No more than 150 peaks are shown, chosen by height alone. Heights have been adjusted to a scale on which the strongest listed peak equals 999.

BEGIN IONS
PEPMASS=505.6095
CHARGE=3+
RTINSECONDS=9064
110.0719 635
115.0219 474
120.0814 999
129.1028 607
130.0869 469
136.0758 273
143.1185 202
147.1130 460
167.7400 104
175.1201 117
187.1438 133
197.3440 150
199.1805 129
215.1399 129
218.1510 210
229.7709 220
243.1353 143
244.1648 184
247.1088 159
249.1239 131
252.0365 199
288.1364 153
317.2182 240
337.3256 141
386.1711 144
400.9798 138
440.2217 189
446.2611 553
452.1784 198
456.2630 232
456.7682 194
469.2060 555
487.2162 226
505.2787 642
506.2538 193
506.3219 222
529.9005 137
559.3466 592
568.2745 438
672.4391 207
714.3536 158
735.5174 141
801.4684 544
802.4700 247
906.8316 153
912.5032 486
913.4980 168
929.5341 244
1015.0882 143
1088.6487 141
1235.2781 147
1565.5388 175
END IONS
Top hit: QGAETVQELLEVAK
Confidence: 0.99
PTMs: none
Molecular formula: C65H111N17O24
Monoisotopic mass: 1513.7988 Da
Error: +5.2 ppm
Matched intensity: 50%
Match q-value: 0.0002
From protein: Ectonucleoside triphosphate diphosphohydrolase 5 (Entpd5, Q9WUZ9)
Location: 98-111
Species: Mus musculus
Order not shown by the fragments: Q1-E4
Labelled peaks: 129.1028 y1-H2O, 130.0869 y1-NH3, 147.1130 y1, 215.1399 int. EL-CO, 218.1510 y2, 243.1353 int. EL, 317.2182 y3, 386.1711 b4, 446.2611 y4, 456.2630 y8-H2O²⁺, 456.7682 y8-H2O²⁺ 13C, 469.2060 b5-H2O, 487.2162 b5, 559.3466 y5, 568.2745 b6-H2O, 672.4391 y6, 714.3536 b7, 801.4684 y7, 802.4700 y7 13C, 912.5032 y8-NH3, 929.5341 y8

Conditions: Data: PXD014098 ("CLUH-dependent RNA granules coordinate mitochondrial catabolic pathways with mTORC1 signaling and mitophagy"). Species: Mus musculus. The sample: material: primary hepatocytes; genotype: liver-specific Cluh knockout. Peptides were produced with trypsin as the protease. Instrument: Q Exactive (fragmentation by HCD).